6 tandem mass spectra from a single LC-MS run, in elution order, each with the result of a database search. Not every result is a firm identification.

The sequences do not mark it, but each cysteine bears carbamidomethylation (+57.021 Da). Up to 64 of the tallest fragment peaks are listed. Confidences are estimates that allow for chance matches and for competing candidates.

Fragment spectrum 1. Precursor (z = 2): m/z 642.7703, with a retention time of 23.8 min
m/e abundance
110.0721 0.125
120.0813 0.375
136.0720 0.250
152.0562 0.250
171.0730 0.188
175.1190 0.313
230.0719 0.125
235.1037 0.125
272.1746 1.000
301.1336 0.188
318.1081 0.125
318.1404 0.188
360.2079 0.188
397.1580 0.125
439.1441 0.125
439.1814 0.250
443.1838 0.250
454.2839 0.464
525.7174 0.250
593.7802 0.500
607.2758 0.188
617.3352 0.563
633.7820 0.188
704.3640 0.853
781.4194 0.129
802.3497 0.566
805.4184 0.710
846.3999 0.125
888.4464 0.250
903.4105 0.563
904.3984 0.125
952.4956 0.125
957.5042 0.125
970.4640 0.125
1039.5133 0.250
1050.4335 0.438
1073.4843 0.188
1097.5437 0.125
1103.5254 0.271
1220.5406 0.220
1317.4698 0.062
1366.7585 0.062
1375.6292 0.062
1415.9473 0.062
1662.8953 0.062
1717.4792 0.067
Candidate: FSM(+15.99)TSYIS(+79.97)PR
Confidence: very strong
Also possible: none in contention
Elemental formula: C53H82N13O20PS
Bonds covered: 5 of 9
Assigned peaks:
- imm F, 120.0813
- y1, 175.1190
- b2, 235.1037
- y2, 272.1746
- y4-H3PO4, 454.2839
- y8^2+, 525.7174
- p-H3PO4^2+, 593.7802
- y5-H3PO4, 617.3352
- y6-H3PO4, 704.3640
- y6, 802.3497
- y7-H3PO4, 805.4184
- y7, 903.4105
- y8, 1050.4335

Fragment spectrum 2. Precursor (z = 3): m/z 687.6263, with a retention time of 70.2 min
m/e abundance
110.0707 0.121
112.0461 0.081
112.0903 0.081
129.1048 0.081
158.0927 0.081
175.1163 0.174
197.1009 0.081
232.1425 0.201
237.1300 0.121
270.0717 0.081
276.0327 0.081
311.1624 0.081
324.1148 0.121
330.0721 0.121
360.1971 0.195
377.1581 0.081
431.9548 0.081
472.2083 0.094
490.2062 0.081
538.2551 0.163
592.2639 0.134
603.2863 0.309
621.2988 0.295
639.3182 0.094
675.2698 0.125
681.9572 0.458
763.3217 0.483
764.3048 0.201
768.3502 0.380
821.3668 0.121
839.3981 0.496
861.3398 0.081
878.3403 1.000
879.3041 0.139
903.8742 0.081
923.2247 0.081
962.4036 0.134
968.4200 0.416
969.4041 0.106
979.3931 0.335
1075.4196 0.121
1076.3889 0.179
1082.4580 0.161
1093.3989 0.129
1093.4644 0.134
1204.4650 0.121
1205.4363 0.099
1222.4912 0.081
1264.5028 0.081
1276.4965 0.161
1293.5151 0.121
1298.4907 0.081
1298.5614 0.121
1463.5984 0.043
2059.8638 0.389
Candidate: HVATETEAENTDCNEQGR
Confidence: very strong
Also possible: none in contention
Elemental formula: C79H125N27O36S
Bonds covered: 14 of 17
Assigned peaks:
- imm H, 110.0707
- y1-NH3, 158.0927
- y1, 175.1163
- y2, 232.1425
- b2, 237.1300
- y3, 360.1971
- y4-NH3, 472.2083
- y8^2+, 490.2062
- b5, 538.2551
- b11^2+, 592.2639
- y5, 603.2863
- b6-H2O, 621.2988
- b6, 639.3182
- p-NH3^3+, 681.9572
- y6, 763.3217
- b7, 768.3502
- b8-H2O, 821.3668
- b8, 839.3981
- y7, 878.3403
- y16-H2O^2+, 903.8742
- y17^2+, 962.4036
- b9, 968.4200
- y8, 979.3931
- y9-H2O, 1075.4196
- y9-NH3, 1076.3889
- b10, 1082.4580
- y10-H2O, 1204.4650
- y10-NH3, 1205.4363
- y10, 1222.4912
- y11-NH3, 1276.4965
- y11, 1293.5151
- b12, 1298.5614

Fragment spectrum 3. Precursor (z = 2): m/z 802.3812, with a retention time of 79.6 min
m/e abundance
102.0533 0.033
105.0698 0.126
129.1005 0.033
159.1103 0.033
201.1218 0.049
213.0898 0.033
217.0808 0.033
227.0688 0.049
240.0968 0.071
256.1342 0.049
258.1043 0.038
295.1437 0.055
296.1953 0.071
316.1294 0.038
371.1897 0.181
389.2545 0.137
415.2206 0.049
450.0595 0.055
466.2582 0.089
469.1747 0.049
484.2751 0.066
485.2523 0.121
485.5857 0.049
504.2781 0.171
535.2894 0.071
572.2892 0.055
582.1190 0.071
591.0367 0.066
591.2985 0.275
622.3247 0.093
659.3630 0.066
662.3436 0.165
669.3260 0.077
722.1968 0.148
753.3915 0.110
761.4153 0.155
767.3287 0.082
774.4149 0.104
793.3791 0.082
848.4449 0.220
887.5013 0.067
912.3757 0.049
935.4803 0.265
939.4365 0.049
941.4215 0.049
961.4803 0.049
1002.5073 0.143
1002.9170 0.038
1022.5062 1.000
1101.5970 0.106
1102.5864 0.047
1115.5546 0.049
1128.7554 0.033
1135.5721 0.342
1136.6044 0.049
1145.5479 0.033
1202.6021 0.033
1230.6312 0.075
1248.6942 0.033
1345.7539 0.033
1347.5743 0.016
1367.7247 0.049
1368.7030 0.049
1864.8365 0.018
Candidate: TSS(+79.97)LLSSSVASDTLR
Confidence: weak
Also possible: T(+79.97)SSLLSSSVASDTLR (very weak); TS(+79.97)SLLSSSVASDTLR (very weak)
Assigned peaks (first sequence):
- internal LS, 201.1218
- internal DT, 217.0808
- b3-H3PO4, 258.1043
- b4-H3PO4, 371.1897
- y3, 389.2545
- b4, 469.1747
- b5-H3PO4, 484.2751
- y4, 504.2781
- y5, 591.2985
- y13-H3PO4^2+, 659.3630
- y6, 662.3436
- p-H3PO4^2+, 753.3915
- y7, 761.4153
- p-H2O^2+, 793.3791
- y8, 848.4449
- y9, 935.4803
- b11-H3PO4, 1002.5073
- y10, 1022.5062
- y12, 1248.6942

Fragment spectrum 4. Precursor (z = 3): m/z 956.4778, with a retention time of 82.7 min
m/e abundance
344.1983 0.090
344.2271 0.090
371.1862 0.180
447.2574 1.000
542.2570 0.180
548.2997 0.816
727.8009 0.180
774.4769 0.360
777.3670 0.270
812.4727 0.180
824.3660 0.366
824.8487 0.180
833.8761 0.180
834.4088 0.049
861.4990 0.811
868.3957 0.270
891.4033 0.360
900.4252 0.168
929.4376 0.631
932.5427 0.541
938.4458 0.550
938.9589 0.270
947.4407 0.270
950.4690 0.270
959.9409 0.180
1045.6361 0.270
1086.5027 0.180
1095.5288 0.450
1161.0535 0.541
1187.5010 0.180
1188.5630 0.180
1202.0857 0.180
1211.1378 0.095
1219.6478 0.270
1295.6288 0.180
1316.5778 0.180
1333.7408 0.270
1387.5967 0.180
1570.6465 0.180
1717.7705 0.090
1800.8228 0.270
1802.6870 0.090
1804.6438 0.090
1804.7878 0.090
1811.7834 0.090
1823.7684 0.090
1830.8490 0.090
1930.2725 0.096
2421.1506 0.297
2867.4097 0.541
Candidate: LSTSPEENTEVEAFNSSLASLITSVNK
Confidence: strong
Also possible: none in contention
Elemental formula: C122H199N31O48
Bonds covered: 9 of 26
Assigned peaks:
- b4-H2O, 371.1862
- y4, 447.2574
- y5, 548.2997
- y7, 774.4769
- y8, 861.4990
- y9, 932.5427
- p-H2O^3+, 950.4690
- y10, 1045.6361
- b12, 1316.5778
- y13, 1333.7408
- b13, 1387.5967
- b16-H2O, 1717.7705
- b17-H2O, 1804.7878
- b23, 2421.1506
- p, 2867.4097

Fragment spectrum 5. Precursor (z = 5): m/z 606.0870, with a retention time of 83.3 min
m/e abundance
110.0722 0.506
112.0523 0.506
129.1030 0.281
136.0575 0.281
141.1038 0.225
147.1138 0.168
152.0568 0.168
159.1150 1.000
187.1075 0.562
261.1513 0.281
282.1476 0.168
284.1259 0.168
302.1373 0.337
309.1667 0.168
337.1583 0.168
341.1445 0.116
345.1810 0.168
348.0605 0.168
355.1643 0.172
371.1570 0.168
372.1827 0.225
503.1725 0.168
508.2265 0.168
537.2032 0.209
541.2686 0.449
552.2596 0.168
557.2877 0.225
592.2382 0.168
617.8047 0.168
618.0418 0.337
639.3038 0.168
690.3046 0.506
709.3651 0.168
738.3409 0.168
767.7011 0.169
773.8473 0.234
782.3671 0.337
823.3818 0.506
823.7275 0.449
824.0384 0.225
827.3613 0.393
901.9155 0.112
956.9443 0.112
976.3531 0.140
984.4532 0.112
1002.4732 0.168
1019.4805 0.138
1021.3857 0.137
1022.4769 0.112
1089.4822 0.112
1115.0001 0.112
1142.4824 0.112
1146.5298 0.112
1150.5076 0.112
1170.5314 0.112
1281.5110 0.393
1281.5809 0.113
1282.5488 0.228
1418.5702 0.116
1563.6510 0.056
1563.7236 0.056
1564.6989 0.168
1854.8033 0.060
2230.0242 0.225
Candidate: SVVDSAPAANANQTHPGKPENNHGNEEGGK
Confidence: strong
Also possible: none in contention
Elemental formula: C123H192N42O48
Bonds covered: 10 of 29
Assigned peaks:
- imm H, 110.0722
- y1-H2O, 129.1030
- y1, 147.1138
- a2, 159.1150
- b2, 187.1075
- y3, 261.1513
- internal PEN, 341.1445
- internal DSAP, 371.1570
- y4-H2O, 372.1827
- b6-H2O, 541.2686
- y7, 690.3046
- b8-H2O, 709.3651
- y15-NH3^2+, 773.8473
- y15^2+, 782.3671
- y24^3+, 823.3818
- y8, 827.3613
- y18-NH3^2+, 956.9443
- y19^2+, 1022.4769
- y21^2+, 1115.0001
- y22^2+, 1150.5076
- y15, 1563.7236

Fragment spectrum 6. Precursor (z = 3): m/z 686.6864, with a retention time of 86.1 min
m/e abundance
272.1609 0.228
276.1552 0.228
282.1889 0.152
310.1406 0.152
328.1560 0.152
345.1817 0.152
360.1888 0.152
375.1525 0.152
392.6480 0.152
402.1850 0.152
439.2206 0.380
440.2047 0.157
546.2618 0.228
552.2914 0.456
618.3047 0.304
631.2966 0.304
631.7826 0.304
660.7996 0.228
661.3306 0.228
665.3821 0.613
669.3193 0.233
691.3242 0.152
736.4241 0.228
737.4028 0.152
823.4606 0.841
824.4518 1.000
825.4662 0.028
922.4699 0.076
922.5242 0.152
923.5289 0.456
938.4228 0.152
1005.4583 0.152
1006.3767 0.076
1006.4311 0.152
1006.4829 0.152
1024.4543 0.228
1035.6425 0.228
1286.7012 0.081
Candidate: DM(+15.99)KPETFASLVSAILYEK
Confidence: strong
Also possible: none in contention
Elemental formula: C93H148N20O30S
Bonds covered: 6 of 17
Assigned peaks:
- internal ASL, 272.1609
- y2, 276.1552
- y3, 439.2206
- b11^2+, 618.3047
- y5, 665.3821
- y6, 736.4241
- y7, 823.4606
- y8, 922.5242
- b9-NH3, 1006.4311

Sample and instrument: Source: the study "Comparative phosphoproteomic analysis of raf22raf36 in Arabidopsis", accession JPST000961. The sample comes from Arabidopsis thaliana. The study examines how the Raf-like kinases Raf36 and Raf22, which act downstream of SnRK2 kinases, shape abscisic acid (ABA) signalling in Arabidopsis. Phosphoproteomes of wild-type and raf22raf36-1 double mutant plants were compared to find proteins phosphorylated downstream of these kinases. Digestion of the proteins employed trypsin. What were the spectra measured on? TripleTOF 5600.